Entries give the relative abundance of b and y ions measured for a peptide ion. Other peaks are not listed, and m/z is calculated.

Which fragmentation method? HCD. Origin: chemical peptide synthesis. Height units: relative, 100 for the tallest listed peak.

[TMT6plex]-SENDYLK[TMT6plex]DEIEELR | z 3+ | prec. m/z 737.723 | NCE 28
1019.025:16 b13++
962.483:85 b12++
947.983:4 y13++
903.442:5 y7
897.962:28 b11++
883.462:8 y12++
838.378:6 b5
833.440:16 b10++
826.441:3 y11++
788.415:28 y6
776.898:34 b9++
768.927:100 y10++
712.377:71 b8++
687.396:4 y9++
675.315:64 b4
659.372:12 y5
654.864:24 b7++
630.854:8 y8++
560.288:3 b3
546.288:3 y4
446.245:8 b2
417.246:18 y3
317.202:3 b1
288.203:100 y2
175.119:31 y1

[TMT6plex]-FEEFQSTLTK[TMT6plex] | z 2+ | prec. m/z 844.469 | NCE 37
1312.662:19 b9
1311.699:19 y9
1211.615:19 b8
1182.657:18 y8
1098.531:33 b7
1053.614:32 y7
997.483:37 b6
910.451:55 b5
906.546:28 y6
782.392:49 b4
778.487:57 y5
691.455:28 y4
635.324:100 b3
590.407:35 y3
506.281:69 b2
477.323:70 y2
377.239:45 b1
376.276:74 y1

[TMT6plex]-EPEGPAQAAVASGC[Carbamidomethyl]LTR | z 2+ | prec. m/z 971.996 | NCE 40
1584.780:16 y16
1487.727:3 y15
1358.685:18 y14
1301.663:9 y13
1250.658:2 b11
1204.610:4 y12
1179.621:2 b10
1133.573:7 y11
1080.552:8 b9
1009.515:6 b8
1005.515:20 y10
938.478:7 b7
934.477:19 y9
863.440:13 y8
810.419:8 b6
792.894:1 y16++
764.372:17 y7
739.382:3 b5
693.335:10 y6
642.330:20 b4
606.303:10 y5
585.308:24 b3
549.281:4 y4
456.266:10 b2
389.251:6 y3
359.213:100 b1
276.167:6 y2
175.119:27 y1

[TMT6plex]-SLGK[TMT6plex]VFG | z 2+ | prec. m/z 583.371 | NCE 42
849.540:23 y6
736.456:39 y5
679.434:13 y4
545.855:15 b6++
487.308:34 b3
472.321:40 b5++
430.286:43 b2
422.786:76 b4++
317.202:100 b1
223.108:6 y2

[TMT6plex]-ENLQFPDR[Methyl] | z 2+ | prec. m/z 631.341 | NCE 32
1073.547:41 b7
903.468:15 y7
861.467:34 b5
789.425:6 y6
714.398:43 b4
676.341:7 y5
586.340:16 b3
548.283:8 y4
473.256:16 b2
401.214:12 y3
359.213:17 b1
189.135:100 y1

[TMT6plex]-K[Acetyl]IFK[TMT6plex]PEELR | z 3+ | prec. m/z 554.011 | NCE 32
743.458:20 b8++
686.916:100 b7++
660.428:2 b3
643.341:9 y5
630.879:12 y8++
622.394:22 b6++
574.337:5 y7++
513.360:7 b2
509.347:39 b4++
500.803:2 y6++
417.246:8 y3
400.276:13 b1
288.203:94 y2
175.119:25 y1

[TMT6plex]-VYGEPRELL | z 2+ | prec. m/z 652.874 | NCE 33
976.510:19 y8
813.446:6 y7
678.366:96 b4
627.382:100 y5
587.327:12 b8++
549.323:6 b3
530.785:12 b7++
492.302:8 b2
466.264:13 b6++
329.239:27 b1
245.186:4 y2
132.102:2 y1

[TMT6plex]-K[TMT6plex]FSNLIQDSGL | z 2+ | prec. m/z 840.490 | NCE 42
1161.740:4 b6
1048.656:17 b5
935.571:46 b4
821.529:4 b3
734.497:7 b2
702.916:20 b8++
645.403:11 b7++
587.428:20 b1
581.373:26 b6++
524.831:100 b5++
276.155:4 y3
189.123:15 y2
132.102:11 y1

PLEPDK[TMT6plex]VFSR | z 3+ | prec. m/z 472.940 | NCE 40
1077.625:7 y7
980.573:3 y6
865.546:3 y5
660.380:17 y9++
603.838:19 y8++
539.316:100 y7++
508.288:8 y4
490.790:13 y6++
433.276:58 y5++
409.219:12 y3
340.187:7 b3
262.151:9 y2
211.144:47 b2
175.119:42 y1

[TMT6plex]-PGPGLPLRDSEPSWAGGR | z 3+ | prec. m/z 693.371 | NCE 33
1061.465:9 y10
952.497:17 b17++
946.438:18 y9
923.986:9 b16++
895.475:16 b15++
876.445:13 y17++
859.957:18 b14++
847.934:16 y16++
766.917:20 b13++
730.363:100 y7
714.355:11 y13++
674.875:97 b11++
651.403:56 b5
633.310:5 y6
610.353:13 b10++
609.286:5 y11++
566.837:38 b9++
546.278:3 y5
538.319:13 b4
509.324:25 b8++
384.244:18 b2
365.685:24 y7++
360.199:8 y4
289.162:8 y3
232.140:3 y2
175.119:25 y1

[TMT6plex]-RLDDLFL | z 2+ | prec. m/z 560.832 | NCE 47
842.493:2 b5
729.409:32 b4
614.382:8 b3
499.355:2 b2
421.750:3 b5++
386.271:5 b1
365.208:100 b4++
279.170:4 y2
132.102:6 y1

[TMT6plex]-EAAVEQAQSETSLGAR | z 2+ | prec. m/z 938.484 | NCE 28
1517.755:5 y15
1446.718:6 y14
1375.681:9 y13
1373.675:2 b11
1276.613:22 y12
1147.570:22 y11
1143.584:4 b9
1056.552:15 b8
1019.512:21 y10
948.474:19 y9
928.494:22 b7
857.457:34 b6
820.416:24 y8
733.384:9 y7
729.398:63 b5
604.341:51 y6
600.355:100 b4
503.294:17 y5
501.287:98 b3
430.250:69 b2
416.262:12 y4
359.213:99 b1
303.178:26 y3
246.156:5 y2
175.119:35 y1

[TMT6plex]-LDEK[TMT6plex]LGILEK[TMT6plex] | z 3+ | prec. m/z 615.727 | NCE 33
788.508:40 y5
751.963:40 y9++
735.453:40 b9++
694.450:100 y8++
670.931:40 b8++
629.929:20 y7++
618.402:60 y3
614.389:100 b7++
557.847:80 b6++
529.337:40 b5++
505.318:40 y2
472.794:20 b4++
458.281:80 b2
376.276:60 y1
343.254:40 b1